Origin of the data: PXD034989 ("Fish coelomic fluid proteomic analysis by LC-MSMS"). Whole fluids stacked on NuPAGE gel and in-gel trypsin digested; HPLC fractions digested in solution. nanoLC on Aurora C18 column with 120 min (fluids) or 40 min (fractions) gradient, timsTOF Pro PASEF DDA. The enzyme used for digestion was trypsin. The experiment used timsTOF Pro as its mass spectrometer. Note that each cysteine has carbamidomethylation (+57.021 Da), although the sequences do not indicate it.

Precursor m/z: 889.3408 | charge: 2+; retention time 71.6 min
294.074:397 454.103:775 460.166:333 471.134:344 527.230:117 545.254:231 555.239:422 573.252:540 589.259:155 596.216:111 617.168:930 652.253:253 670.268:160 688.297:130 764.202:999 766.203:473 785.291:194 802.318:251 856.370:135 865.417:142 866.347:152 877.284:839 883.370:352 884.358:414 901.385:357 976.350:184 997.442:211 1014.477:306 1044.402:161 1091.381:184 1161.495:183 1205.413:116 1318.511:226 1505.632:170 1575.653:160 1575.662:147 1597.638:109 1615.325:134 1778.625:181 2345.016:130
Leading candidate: GDDTALNDVIM(ox)YCCD
Chance of being right: 0.99
Modifications: oxidation on M11
Formula: C70H108N18O30S3
Calculated mass: 1776.6641 Da
Bond coverage: 9 of 14
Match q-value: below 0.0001
Residues whose order the peaks leave open: G1-A5, C14-D15
Marked peaks: y2 at 294.074, y3 at 454.103, b5 at 460.166, internal M(ox)YC at 471.134, a6 at 545.254, b6-18 at 555.239, b6 at 573.252, y4 at 617.168, b7-17 at 670.268, y5 at 764.202, b8-17 at 785.291, b8 at 802.318, y6 at 877.284, b9-18 at 883.370, b9-17 at 884.358, b9 at 901.385, y7 at 976.350, b10-17 at 997.442, b10 at 1014.477, y8 at 1091.381, b11 at 1161.495, y9 at 1205.413, y10 at 1318.511